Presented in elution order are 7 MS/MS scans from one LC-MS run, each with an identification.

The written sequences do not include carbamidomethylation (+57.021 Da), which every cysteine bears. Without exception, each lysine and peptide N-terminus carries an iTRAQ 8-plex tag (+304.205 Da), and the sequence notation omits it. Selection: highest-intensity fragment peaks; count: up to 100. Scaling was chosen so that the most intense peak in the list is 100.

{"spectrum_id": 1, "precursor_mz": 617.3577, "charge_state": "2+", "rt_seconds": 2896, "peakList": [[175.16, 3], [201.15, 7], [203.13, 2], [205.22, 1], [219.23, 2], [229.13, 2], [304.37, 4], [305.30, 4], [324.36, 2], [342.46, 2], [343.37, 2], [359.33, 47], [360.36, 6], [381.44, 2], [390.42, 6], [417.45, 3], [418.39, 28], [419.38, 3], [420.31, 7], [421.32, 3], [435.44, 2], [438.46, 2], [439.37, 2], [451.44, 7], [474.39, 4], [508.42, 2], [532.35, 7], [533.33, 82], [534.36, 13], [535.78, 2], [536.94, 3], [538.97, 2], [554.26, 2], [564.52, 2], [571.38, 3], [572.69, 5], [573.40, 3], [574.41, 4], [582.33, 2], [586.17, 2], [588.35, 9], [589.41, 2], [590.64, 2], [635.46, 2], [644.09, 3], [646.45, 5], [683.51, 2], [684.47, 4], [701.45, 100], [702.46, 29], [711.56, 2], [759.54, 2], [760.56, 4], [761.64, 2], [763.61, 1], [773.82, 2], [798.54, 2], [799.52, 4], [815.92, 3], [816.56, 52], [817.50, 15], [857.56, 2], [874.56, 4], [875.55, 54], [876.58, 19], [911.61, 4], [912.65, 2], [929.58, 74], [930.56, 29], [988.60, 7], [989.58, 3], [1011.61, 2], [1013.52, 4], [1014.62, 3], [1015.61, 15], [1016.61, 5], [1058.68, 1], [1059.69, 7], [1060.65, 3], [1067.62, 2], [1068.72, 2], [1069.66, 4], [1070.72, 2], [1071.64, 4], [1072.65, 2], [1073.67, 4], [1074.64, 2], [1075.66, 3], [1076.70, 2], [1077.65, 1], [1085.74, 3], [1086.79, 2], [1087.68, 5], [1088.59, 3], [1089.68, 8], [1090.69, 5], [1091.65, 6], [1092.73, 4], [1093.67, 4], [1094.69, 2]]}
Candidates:
1) LDLNDLAR | very strong
Explained intensity: 62%
Residues the ladder does not order: none
Ions assigned: 175.16 y1 +R; 359.33 y3 +LA; 474.39 y4 +D; 588.35 y5 +N; 701.45 y6 +L; 816.56 y7 +D; 418.39 b1 +L; 533.33 b2 +D; 646.45 b3 +L; 760.56 b4 +N; 875.55 b5 +D; 988.60 b6 +L; 1059.69 b7 +A; 571.38 y5-NH3; 683.51 y6-H2O; 684.47 y6-NH3; 798.54 y7-H2O; 799.52 y7-NH3; 390.42 a1; 360.36 y3 isotope; 419.38 b1 isotope; 534.36 b2 isotope; 589.41 y5 isotope; 702.46 y6 isotope; 761.64 b4 isotope; 817.50 y7 isotope; 876.58 b5 isotope; 989.58 b6 isotope; 1060.65 b7 isotope

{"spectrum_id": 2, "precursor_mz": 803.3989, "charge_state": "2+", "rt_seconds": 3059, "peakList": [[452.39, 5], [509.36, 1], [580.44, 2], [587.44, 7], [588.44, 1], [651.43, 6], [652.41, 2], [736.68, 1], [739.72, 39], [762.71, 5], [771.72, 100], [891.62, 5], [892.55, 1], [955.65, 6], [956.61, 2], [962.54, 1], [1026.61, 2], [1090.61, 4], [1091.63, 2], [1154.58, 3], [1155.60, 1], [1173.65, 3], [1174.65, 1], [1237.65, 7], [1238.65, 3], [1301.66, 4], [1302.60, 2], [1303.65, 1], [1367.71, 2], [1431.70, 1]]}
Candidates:
1) FGAM(ox)LDM(ox)LTDR | strong
Explained intensity: 14%
Residues the ladder does not order: M4-D6, M7-D10
Ions assigned: 651.43 y5; 1026.61 y8 +M(ox)LD; 1154.58 y10 +GA; 452.39 b1 +F; 509.36 b2 +G; 580.44 b3 +A; 955.65 b6 +M(ox)LD; 1431.70 b10; 652.41 y5 isotope; 956.61 b6 isotope; 1155.60 y10 isotope

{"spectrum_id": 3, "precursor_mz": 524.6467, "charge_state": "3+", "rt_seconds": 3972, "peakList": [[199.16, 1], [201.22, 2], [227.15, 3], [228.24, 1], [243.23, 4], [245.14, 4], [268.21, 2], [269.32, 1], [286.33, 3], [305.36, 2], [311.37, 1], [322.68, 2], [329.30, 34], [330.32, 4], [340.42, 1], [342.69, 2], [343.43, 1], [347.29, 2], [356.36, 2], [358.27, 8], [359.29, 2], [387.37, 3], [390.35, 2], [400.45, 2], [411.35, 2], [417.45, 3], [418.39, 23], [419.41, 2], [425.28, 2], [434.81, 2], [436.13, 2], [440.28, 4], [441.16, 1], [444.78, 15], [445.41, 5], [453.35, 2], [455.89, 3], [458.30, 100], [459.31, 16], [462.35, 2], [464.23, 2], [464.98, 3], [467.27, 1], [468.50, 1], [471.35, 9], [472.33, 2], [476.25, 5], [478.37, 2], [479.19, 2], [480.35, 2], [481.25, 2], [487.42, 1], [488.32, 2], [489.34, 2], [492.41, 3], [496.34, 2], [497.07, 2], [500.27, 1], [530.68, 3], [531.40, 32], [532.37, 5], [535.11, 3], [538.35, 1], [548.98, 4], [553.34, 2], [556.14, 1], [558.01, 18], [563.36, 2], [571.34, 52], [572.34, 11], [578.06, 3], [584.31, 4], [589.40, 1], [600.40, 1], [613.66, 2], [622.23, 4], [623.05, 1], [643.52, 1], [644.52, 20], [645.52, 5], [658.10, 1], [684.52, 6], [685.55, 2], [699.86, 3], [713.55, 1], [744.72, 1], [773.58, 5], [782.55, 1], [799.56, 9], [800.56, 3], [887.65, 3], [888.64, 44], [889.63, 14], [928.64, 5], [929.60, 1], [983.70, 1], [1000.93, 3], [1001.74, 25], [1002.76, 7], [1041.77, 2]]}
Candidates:
1) IILEHISTWR | very strong
Explained intensity: 18%
Residues the ladder does not order: H5-R10
Ions assigned: 799.56 y6; 928.64 y7 +E; 464.98 y7++; 578.06 y9++ +IL; 418.39 b1 +I; 531.40 b2 +I; 644.52 b3 +L; 773.58 b4 +E; 419.41 b1 isotope; 645.52 b3 isotope; 800.56 y6 isotope; 929.60 y7 isotope

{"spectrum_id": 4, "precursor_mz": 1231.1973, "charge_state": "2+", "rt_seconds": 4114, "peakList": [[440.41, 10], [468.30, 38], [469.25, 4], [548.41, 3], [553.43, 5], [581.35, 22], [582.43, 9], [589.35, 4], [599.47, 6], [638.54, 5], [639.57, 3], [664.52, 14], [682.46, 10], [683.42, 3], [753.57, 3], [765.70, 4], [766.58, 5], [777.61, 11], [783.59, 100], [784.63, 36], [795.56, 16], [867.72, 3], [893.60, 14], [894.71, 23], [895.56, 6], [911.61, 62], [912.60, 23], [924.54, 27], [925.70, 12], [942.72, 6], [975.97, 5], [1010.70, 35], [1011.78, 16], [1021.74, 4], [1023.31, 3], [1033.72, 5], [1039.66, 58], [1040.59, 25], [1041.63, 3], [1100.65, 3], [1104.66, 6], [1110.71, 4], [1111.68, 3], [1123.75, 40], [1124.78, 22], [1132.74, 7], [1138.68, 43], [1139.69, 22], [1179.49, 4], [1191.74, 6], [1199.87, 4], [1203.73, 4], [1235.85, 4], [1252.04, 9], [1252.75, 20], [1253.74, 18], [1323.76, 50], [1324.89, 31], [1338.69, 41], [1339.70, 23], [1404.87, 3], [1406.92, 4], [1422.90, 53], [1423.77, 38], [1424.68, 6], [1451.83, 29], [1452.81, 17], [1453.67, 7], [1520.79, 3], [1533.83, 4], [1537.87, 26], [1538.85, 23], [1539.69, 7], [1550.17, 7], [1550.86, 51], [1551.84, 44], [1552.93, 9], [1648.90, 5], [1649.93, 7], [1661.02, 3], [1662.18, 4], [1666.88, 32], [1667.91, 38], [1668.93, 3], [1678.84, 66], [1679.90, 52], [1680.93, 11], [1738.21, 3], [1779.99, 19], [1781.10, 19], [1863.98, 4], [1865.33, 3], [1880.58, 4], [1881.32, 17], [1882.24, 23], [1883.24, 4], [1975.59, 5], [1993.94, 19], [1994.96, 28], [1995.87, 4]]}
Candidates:
1) YLTLEDVAELVQPSPLTLR | very strong
Explained intensity: 82%
Residues the ladder does not order: P13-S14, P15-R19
Ions assigned: 599.47 y5; 783.59 y7 +PS; 911.61 y8 +Q; 1010.70 y9 +V; 1123.75 y10 +L; 1252.75 y11 +E; 1323.76 y12 +A; 1422.90 y13 +V; 1537.87 y14 +D; 1666.88 y15 +E; 1779.99 y16 +L; 468.30 b1 +Y; 581.35 b2 +L; 682.46 b3 +T; 795.56 b4 +L; 924.54 b5 +E; 1039.66 b6 +D; 1138.68 b7 +V; 1338.69 b9 +AE; 1451.83 b10 +L; 1550.86 b11 +V; 1678.84 b12 +Q; 893.60 y8-H2O; 1404.87 y13-H2O; 1520.79 y14-NH3; 1648.90 y15-H2O; 1649.93 y15-NH3; 1863.98 y17-NH3; 664.52 b3-H2O; 777.61 b4-H2O; 1191.74 b8-H2O; 1533.83 b11-NH3; 1661.02 b12-H2O; 440.41 a1; 553.43 a2; 1110.71 a7; 469.25 b1 isotope; 683.42 b3 isotope; 784.63 y7 isotope; 912.60 y8 isotope; 925.70 b5 isotope; 1011.78 y9 isotope; 1040.59 b6 isotope; 1124.78 y10 isotope; 1139.69 b7 isotope; 1253.74 y11 isotope; 1324.89 y12 isotope; 1339.70 b9 isotope; 1423.77 y13 isotope; 1452.81 b10 isotope; 1538.85 y14 isotope; 1551.84 b11 isotope; 1667.91 y15 isotope; 1679.90 b12 isotope; 1781.10 y16 isotope

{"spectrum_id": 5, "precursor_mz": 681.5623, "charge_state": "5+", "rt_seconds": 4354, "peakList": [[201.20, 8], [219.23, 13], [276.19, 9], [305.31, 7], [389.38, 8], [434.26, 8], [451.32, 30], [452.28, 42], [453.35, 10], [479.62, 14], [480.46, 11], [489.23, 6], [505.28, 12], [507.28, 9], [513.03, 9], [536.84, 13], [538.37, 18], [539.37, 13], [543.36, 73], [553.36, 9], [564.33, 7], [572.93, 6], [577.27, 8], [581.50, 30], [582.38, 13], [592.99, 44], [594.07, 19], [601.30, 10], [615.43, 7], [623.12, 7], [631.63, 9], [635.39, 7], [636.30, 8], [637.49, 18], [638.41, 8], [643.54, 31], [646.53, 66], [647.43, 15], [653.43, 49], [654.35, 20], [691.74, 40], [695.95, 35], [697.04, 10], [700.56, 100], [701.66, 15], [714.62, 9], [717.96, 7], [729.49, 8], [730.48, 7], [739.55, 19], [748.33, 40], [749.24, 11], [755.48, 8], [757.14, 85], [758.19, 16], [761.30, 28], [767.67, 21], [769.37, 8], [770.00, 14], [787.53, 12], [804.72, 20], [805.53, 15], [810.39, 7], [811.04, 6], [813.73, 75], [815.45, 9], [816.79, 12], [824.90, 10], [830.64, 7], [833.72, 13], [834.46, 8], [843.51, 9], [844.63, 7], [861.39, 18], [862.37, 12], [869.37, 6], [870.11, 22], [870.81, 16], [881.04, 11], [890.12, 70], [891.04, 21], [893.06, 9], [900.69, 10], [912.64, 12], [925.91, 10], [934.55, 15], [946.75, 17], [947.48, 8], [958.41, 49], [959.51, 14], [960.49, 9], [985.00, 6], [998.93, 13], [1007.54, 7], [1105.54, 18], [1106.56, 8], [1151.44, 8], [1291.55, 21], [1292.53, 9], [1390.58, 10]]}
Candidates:
1) M(ox)EM(ox)DDFGEVFQIILNTVKDSK | very strong
Explained intensity: 57%
Residues the ladder does not order: E2-D4
Ions assigned: 451.32 y1 +K; 538.37 y2 +S; 653.43 y3 +D; 543.36 y4++ +K; 592.99 y5++ +V; 643.54 y6++ +T; 700.56 y7++ +N; 757.14 y8++ +L; 813.73 y9++ +I; 870.11 y10++ +I; 623.12 y11+++ +Q; 1007.54 y12++ +F; 748.33 y14+++ +EV; 985.00 y20+++; 452.28 b1 +M(ox); 843.51 b4 +EM(ox)D; 958.41 b5 +D; 1105.54 b6 +F; 1291.55 b8 +GE; 646.53 b8++; 1390.58 b9 +V; 695.95 b9++; 769.37 b10++ +F; 833.72 b11++ +Q; 890.12 b12++ +I; 946.75 b13++ +I; 434.26 y1-NH3; 635.39 y3-H2O; 564.33 b2-NH3; 881.04 b12-H2O++; 553.36 a2; 453.35 b1 isotope; 654.35 y3 isotope; 959.51 b5 isotope; 1106.56 b6 isotope; 1292.53 b8 isotope

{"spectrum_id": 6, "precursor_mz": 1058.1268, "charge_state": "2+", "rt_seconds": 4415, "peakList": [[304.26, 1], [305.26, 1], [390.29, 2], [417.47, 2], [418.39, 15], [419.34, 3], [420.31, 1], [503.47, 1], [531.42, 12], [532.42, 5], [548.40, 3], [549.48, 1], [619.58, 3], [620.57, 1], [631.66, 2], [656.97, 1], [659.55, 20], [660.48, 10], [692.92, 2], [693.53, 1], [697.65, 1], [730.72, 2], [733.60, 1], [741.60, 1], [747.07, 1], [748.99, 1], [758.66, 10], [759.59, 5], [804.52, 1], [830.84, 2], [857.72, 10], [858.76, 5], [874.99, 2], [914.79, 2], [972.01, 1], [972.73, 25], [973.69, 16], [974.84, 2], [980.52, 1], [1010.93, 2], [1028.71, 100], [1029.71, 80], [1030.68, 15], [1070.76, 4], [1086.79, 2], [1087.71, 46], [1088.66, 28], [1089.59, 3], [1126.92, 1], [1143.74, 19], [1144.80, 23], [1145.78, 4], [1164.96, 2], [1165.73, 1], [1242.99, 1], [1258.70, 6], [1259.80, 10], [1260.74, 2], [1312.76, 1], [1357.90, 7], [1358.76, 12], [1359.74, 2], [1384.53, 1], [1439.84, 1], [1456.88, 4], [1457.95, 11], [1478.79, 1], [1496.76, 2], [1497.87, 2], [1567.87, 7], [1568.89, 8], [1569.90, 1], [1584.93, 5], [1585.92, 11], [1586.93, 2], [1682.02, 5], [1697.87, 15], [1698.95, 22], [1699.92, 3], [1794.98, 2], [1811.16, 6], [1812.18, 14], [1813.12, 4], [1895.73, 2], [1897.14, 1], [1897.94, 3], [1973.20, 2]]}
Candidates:
1) LLQVVDDPQALAIFLR | very strong
Explained intensity: 69%
Residues the ladder does not order: P8-L11, I13-R16
Ions assigned: 548.40 y4; 619.58 y5 +A; 1028.71 y9; 1143.74 y10 +D; 1258.70 y11 +D; 1357.90 y12 +V; 1456.88 y13 +V; 1584.93 y14 +Q; 1697.87 y15 +L; 418.39 b1 +L; 531.42 b2 +L; 659.55 b3 +Q; 758.66 b4 +V; 857.72 b5 +V; 972.73 b6 +D; 1087.71 b7 +D; 741.60 b4-NH3; 1070.76 b7-NH3; 1811.16 b14-NH3; 390.29 a1; 631.66 a3; 730.72 a4; 419.34 b1 isotope; 532.42 b2 isotope; 549.48 y4 isotope; 620.57 y5 isotope; 660.48 b3 isotope; 759.59 b4 isotope; 858.76 b5 isotope; 973.69 b6 isotope; 1029.71 y9 isotope; 1088.66 b7 isotope

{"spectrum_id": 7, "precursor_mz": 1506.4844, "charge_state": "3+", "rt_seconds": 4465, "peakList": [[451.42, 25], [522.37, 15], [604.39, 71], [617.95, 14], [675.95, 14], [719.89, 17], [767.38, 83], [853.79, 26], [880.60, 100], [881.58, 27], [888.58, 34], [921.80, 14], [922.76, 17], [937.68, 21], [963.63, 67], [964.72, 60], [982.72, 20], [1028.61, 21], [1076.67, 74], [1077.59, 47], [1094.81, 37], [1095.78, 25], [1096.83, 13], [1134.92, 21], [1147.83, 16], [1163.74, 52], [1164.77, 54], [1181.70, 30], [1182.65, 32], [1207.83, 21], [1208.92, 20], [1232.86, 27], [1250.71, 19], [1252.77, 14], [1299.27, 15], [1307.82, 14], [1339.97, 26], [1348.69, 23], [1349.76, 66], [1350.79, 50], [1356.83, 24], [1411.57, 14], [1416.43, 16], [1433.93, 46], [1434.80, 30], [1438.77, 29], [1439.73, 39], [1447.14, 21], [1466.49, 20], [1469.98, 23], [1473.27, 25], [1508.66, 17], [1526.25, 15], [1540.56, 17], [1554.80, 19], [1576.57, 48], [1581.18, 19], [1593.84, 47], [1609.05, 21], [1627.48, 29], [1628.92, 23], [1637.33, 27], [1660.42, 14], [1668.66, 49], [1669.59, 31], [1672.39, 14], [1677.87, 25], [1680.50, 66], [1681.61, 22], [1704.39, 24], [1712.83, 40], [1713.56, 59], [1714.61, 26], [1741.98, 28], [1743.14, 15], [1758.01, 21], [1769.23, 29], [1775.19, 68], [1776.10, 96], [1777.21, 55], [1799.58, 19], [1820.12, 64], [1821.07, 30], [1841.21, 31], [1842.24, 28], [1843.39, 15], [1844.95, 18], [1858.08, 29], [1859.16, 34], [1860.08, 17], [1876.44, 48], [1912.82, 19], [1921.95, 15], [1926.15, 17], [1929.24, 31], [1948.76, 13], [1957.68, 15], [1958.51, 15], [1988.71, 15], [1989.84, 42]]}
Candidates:
1) AVEYLTLSSVASTDVLATVLEEM(ox)PPFPERESSILAK | strong
Explained intensity: 39%
Residues the ladder does not order: A1-V2, S9-A11, S12-D14, L16-M23, P24-F26, P27-E28, R29-E30, S31-L34
Ions assigned: 451.42 y1 +K; 522.37 y2 +A; 922.76 y6; 1207.83 y8 +RE; 1433.93 y10 +PE; 1775.19 y13 +PPF; 1540.56 y25++; 1712.83 y29++; 1769.23 y30++ +L; 1957.68 y33++ +YLT; 1348.69 y34+++ +E; 604.39 b3 +AVE; 767.38 b4 +Y; 880.60 b5 +L; 1094.81 b7 +TL; 1181.70 b8 +S; 1438.77 b11 +SVA; 1741.98 b14 +STD; 1841.21 b15 +V; 1758.01 y13-NH3; 1948.76 y33-H2O++; 963.63 b6-H2O; 1076.67 b7-H2O; 1163.74 b8-H2O; 1609.05 b13-H2O; 1989.84 b34-H2O++; 1926.15 a16; 1876.44 y32++ or b32-H2O++; 881.58 b5 isotope; 1077.59 b7-H2O isotope; 1095.78 b7 isotope; 1434.80 y10 isotope; 1743.14 b14 isotope

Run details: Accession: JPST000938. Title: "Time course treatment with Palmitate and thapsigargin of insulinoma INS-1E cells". Derived from Rattus rattus. Sample details: material: INS-1E insulinoma cells; strain: INS-1E. Proteins were proteolysed with trypsin. The instrument was LTQ Orbitrap Velos, and the fragmentation method was CID. Fragment m/z values are accurate only to about 0.5.